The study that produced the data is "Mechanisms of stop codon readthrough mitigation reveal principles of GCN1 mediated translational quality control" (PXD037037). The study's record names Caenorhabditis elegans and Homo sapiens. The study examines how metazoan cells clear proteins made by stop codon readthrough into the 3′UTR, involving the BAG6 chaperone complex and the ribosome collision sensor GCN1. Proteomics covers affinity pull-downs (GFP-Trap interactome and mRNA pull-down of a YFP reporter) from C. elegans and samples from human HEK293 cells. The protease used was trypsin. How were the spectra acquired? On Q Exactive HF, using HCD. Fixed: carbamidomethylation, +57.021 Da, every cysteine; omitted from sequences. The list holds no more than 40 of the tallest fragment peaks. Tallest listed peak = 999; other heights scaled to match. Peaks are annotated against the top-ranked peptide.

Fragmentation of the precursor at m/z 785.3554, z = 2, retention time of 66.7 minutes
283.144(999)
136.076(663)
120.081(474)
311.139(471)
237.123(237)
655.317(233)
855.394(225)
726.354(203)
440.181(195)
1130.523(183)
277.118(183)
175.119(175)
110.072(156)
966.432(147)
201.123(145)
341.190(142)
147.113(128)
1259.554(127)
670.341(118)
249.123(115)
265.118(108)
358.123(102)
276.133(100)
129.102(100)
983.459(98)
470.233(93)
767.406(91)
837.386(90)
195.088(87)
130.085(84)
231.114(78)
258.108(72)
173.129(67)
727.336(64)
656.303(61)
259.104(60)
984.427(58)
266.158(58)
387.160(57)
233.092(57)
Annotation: 110.07 immonium H, 120.08 immonium F, 129.10 y1-H2O, 130.09 y1-NH3, 136.08 immonium Y, 147.11 y1, 195.09 int GH, 249.12 int FE-CO, 258.11 int QE, 276.13 int FQ, 277.12 int FE, 283.14 a2, 311.14 b2, 341.19 y3, 440.18 b3, 470.23 y4, 655.32 y6, 726.35 y7, 837.39 y8-H2O, 855.39 y8, 966.43 y9-NH3, 983.46 y9, 1130.52 y10, 1259.55 y11
ID: YFEFQEAGQEGHK
Confidence: 0.99
Competing matches: none close
Formula: C71H96N18O23; Calculated monoisotopic mass: 1568.6896 Da; From protein: Probable actin-related protein 2/3 complex subunit 2 (arx-4, Q8WTM6); Taxon: Caenorhabditis elegans; Precursor neutral mass: 1568.696 Da